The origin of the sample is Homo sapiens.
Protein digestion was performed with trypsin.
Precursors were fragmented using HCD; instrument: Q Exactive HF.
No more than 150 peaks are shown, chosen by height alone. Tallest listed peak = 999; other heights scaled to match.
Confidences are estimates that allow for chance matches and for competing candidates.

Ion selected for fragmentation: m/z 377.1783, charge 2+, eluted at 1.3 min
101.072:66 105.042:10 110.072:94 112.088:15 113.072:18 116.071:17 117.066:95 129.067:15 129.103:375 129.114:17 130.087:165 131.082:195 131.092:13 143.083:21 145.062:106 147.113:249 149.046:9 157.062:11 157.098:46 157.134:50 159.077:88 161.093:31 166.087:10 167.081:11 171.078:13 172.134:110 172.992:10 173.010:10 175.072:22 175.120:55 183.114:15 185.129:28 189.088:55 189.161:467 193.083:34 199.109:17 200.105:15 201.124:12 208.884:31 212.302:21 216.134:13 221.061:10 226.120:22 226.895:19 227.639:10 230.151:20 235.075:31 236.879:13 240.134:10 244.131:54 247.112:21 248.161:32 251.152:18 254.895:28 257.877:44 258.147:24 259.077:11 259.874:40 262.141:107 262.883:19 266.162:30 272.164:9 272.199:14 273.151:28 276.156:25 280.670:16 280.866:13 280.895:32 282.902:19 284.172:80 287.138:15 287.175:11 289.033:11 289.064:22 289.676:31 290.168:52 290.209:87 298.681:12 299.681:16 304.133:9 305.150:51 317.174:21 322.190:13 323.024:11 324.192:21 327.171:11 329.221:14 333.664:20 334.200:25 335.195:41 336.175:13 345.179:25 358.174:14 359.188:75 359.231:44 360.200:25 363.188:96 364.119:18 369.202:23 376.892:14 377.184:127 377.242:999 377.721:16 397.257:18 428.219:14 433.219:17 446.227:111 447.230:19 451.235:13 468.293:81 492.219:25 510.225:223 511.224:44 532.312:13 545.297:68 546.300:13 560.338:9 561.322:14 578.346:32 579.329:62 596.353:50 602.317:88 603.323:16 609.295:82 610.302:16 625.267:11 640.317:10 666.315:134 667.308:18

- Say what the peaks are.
  117.066 -> a2 | 129.103 -> y1-H2O | 130.087 -> y1-NH3 | 145.062 -> b2 | 147.113 -> y1 | 216.134 -> a3 | 226.120 -> b3-H2O | 244.131 -> b3 | 258.147 -> y2-H2O | 273.151 -> y5-CH4SO 2+ | 276.156 -> y2 | 304.133 -> int. GVM(+15.99) | 305.150 -> y5 2+ | 333.664 -> y6 2+ | 345.179 -> y3-H2O | 363.188 -> y3 | 364.119 -> int. M(+15.99)SE | 446.227 -> y4-CH4SO | 447.230 -> y4-CH4SO iso1 | 492.219 -> y4-H2O | 510.225 -> y4 | 511.224 -> y4 iso1 | 545.297 -> y5-CH4SO | 546.300 -> y5-CH4SO iso1 | 602.317 -> y6-CH4SO | 603.323 -> y6-CH4SO iso1 | 609.295 -> y5 | 610.302 -> y5 iso1 | 666.315 -> y6

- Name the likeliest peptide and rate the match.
  1. SGVM(+15.99)SEK (very high)

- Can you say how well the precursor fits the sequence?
  The error is +6.1 ppm relative to the theoretical m/z of 377.1760.

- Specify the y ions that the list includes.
  y1, y2, y3, y4, y5 and y6.

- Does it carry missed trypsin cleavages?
  No missed sites.

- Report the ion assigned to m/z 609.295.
  m/z: 609.295 | Ion: y5 | Description: the last 5 residues (VMSEK), charge 1+